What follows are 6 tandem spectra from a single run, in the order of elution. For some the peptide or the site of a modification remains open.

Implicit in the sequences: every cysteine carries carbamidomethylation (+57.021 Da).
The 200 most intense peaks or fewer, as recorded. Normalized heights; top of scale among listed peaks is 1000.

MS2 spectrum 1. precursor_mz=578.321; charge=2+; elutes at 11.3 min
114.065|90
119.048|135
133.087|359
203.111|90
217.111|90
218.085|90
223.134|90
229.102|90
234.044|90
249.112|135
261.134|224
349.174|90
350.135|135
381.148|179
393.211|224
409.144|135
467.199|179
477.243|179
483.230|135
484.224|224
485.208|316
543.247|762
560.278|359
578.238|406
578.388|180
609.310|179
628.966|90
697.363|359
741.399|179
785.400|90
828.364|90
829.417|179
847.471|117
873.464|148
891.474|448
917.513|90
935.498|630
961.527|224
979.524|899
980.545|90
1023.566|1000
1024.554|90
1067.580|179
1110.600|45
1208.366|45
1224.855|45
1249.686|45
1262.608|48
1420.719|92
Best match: unassigned

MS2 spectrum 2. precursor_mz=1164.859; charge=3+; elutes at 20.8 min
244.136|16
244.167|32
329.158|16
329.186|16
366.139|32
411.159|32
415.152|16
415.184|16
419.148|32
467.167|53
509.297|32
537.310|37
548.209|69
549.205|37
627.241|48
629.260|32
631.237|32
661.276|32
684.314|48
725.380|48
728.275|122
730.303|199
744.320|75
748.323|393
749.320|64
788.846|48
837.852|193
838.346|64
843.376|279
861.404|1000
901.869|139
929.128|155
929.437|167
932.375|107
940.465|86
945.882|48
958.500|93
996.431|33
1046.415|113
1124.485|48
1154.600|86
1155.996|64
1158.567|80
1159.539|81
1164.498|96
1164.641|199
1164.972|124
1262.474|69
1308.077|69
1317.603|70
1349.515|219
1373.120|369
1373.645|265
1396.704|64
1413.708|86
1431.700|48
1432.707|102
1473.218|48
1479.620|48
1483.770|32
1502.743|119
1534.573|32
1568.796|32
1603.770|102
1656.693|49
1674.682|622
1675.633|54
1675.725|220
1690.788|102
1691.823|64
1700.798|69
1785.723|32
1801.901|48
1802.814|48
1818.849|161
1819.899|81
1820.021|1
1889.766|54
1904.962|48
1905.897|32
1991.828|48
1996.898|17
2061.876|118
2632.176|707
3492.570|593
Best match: AM(+15.99)AEETVLPSLSSVATSQPVESSENGFTSES(+79.97)PK
Chance of being right: 0.98
Intensity explained: 71% | Backbone bonds with an ion: 18 of 32 | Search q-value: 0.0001
Matched peaks:
* 861.404 = b8
* 2632.176 = y25
* 1674.682 = y15
* 3492.570 = precursor
* 748.323 = b7
* 1373.120 = y26^2
* 843.376 = b8-H2O
* 1373.645 = y27-H3PO4^2
* 1349.515 = y12
* 730.303 = b7-H2O
* 837.852 = y15^2
* 1818.849 = b18
* 901.869 = y16^2
* 728.275 = y6
* 1502.743 = b15
* 2061.876 = y19
* 1046.415 = y9
* 932.375 = y8
* 1603.770 = b16
* 1690.788 = b17
* 1413.708 = b14-H2O
* 1158.567 = b11
* 548.209 = b5
* 1262.474 = y11
* 1308.077 = y25-NH3^2
* 838.346 = y15^2+i
* 749.320 = b7+i
* 1889.766 = y17
* 1656.693 = y15-H2O
* 627.241 = y5
* 684.314 = b7-CH4SO
* 788.846 = y15-H3PO4^2
* 1124.485 = y21^2
* 1431.700 = b14
* 244.167 = y2
* 411.159 = y3
* 631.237 = b6-H2O
* 1785.723 = y16-NH3

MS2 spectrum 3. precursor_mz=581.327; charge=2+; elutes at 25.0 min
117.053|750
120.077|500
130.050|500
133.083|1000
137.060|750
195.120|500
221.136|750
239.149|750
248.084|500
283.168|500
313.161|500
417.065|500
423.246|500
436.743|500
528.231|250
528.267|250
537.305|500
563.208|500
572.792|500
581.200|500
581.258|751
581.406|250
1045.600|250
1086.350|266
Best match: none found

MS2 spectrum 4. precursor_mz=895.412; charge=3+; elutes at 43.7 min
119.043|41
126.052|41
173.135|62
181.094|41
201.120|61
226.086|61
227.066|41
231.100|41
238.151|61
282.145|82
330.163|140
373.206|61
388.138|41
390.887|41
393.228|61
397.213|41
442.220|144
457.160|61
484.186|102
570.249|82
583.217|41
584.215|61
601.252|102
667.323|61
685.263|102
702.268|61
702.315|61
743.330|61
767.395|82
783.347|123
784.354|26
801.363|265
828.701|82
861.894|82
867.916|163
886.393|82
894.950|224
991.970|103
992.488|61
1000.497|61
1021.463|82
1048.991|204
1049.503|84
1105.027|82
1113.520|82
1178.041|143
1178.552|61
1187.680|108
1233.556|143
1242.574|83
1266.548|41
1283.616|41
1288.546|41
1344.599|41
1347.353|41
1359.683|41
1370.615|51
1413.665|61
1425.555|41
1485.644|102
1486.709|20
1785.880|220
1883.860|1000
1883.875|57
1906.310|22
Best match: SIEEENVPTTVDSGAADTTVKS(+79.97)PEK
Chance of being right: 0.60
Alternative assignments: SIEEENVPTTVDSGAADT(+79.97)TVKSPEK, 0.10; SIEEENVPTTVDSGAADTT(+79.97)VKSPEK, 0.10; SIEEENVPTTVDS(+79.97)GAADTTVKSPEK, 0.05
Matched peaks under the best match:
* 1883.860 = y18
* 801.363 = b7
* 1785.880 = y18-H3PO4
* 1048.991 = y20^2
* 1233.556 = y23-H2O^2
* 1178.041 = y22^2
* 330.163 = b3
* 783.347 = b7-H2O
* 991.970 = y19^2
* 685.263 = b6-NH3
* 1485.644 = y14
* 1242.574 = y23^2
* 570.249 = b5-H2O
* 828.701 = y23^3
* 1113.520 = y21^2
* 373.206 = y3
* 1178.552 = y22^2+i
* 201.120 = b2
* 743.330 = y14^2
* 1370.615 = y13
* 388.138 = EEE internal
* 1266.548 = y12-NH3
* 784.354 = b7-H2O+i
* 1486.709 = y15-H3PO4

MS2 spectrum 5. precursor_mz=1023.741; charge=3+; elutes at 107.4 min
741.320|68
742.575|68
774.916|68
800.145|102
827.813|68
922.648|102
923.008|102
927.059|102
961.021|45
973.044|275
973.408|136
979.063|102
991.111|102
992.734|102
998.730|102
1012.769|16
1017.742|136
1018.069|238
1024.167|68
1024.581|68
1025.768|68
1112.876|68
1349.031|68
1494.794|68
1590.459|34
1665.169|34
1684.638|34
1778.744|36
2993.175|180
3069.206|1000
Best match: no confident match

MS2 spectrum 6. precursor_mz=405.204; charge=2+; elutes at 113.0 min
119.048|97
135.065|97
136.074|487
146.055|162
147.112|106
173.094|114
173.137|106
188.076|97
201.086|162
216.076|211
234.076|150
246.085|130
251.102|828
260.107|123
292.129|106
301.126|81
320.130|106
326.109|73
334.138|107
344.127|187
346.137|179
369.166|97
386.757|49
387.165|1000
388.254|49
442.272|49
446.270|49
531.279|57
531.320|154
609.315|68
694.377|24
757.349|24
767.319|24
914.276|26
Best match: no peptide assigned

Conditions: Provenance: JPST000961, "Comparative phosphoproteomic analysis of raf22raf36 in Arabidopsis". Organism of origin: Arabidopsis thaliana. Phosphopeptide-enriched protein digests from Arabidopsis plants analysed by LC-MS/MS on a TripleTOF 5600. Proteins were cut into peptides with trypsin. Acquisition instrument: TripleTOF 5600.